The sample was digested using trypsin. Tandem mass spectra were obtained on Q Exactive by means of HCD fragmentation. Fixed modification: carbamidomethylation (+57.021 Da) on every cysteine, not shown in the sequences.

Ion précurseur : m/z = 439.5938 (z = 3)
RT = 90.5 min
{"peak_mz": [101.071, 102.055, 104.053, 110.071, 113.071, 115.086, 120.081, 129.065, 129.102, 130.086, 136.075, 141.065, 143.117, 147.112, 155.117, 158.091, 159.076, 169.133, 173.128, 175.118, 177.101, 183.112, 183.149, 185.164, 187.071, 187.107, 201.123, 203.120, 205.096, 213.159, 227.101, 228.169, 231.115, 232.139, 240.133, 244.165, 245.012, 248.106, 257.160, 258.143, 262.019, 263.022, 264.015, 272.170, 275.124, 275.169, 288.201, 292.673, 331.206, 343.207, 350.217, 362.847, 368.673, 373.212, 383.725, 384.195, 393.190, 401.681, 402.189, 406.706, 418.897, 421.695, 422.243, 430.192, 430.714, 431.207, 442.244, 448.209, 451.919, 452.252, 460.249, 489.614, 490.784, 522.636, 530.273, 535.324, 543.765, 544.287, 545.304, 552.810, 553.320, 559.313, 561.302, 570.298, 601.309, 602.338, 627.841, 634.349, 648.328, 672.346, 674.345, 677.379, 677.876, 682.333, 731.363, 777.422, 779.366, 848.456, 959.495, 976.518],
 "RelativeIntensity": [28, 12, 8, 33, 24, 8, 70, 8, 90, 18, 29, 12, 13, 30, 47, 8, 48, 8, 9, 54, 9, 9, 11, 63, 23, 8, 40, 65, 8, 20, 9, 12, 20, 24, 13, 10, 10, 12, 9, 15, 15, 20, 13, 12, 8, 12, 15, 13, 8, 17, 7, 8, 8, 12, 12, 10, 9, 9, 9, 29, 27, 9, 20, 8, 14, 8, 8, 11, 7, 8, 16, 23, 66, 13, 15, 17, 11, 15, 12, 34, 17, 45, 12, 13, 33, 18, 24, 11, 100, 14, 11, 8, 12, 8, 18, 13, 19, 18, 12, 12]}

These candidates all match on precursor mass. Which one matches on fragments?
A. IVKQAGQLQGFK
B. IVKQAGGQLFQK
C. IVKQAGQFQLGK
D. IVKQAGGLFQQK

B
Counting the matched b and y ions gives 8 for A, 10 for B, 7 for C and 8 for D.

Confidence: firm, 99%
Assignments: 129.102 = y1-H2O, 120.081 = Imm-F, 185.164 = a2, 552.810 = y10^2+, 147.112 = y1, 101.071 = Imm-Q, 422.243 = y3, 213.159 = b2, 602.338 = y11^2+, 130.086 = y1-NH3, 848.456 = y8, 535.324 = y4, 258.143 = y2-NH3, 777.422 = y7, 976.518 = y9, 275.169 = y2, 959.495 = y9-NH3, 257.160 = y2-H2O